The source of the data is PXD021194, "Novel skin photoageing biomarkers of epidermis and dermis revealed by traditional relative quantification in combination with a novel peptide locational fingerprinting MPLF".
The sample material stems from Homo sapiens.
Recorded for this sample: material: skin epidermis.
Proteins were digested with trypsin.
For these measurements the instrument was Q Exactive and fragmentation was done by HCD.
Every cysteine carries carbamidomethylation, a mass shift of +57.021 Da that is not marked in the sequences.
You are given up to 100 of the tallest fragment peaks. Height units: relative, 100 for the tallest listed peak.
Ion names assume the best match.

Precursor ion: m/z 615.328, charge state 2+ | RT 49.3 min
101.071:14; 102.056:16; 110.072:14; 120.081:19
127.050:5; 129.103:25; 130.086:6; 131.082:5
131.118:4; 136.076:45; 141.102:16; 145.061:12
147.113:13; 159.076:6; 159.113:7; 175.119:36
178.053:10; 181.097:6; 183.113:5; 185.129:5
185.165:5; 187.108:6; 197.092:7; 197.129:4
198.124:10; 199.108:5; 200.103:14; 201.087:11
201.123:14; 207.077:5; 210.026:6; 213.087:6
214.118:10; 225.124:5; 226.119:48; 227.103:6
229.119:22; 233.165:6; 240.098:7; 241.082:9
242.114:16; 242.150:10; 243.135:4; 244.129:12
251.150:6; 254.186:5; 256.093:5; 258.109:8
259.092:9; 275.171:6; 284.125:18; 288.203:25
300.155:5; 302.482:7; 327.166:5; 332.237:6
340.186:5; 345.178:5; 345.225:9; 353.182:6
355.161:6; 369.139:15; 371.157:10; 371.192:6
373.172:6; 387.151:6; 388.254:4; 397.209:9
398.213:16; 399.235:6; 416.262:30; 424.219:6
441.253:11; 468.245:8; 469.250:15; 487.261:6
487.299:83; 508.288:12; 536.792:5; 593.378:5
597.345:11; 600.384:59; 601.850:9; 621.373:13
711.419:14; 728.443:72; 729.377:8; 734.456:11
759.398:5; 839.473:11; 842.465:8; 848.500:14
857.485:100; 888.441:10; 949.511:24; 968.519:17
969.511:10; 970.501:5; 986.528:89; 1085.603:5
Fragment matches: 101.071 = immonium Q, 102.056 = immonium E, 127.050 = b(2)-18, 145.061 = b(2), 159.113 = internal-SV-28, 175.119 = y(1), 185.129 = internal-LA, 187.108 = internal-SV, 200.103 = internal-AQ, 201.123 = internal-VE-28, 226.119 = b(3)-18, 229.119 = internal-VE, 240.098 = internal-EQ-18, 241.082 = internal-EE-18, 242.150 = internal-QL, 244.129 = b(3), 258.109 = internal-EQ, 259.092 = internal-EE, 288.203 = y(2), 345.178 = a(4), 353.182 = internal-EQL-18, 355.161 = b(4)-18, 369.139 = internal-EEQ-18, 371.192 = internal-EQL, 373.172 = b(4), 387.151 = internal-EEQ, 399.235 = y(3)-17, 416.262 = y(3), 487.299 = y(4), 600.384 = y(5), 711.419 = y(6)-17, 728.443 = y(6), 839.473 = y(7)-18, 857.485 = y(7), 968.519 = y(8)-18, 986.528 = y(8), 1085.603 = y(9)
Likeliest peptide: GSVEEQLAQLR
Certainty: 99%
Next best: -
PTMs: none; Elemental formula: C51H88N16O19; Theoretical neutral mass: 1228.6412 Da; Matched intensity: 58%; Cleavages seen: 9 of 10; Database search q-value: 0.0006; Cleavage: one end was not made by the enzyme; Stretches of unproven order: G1-S2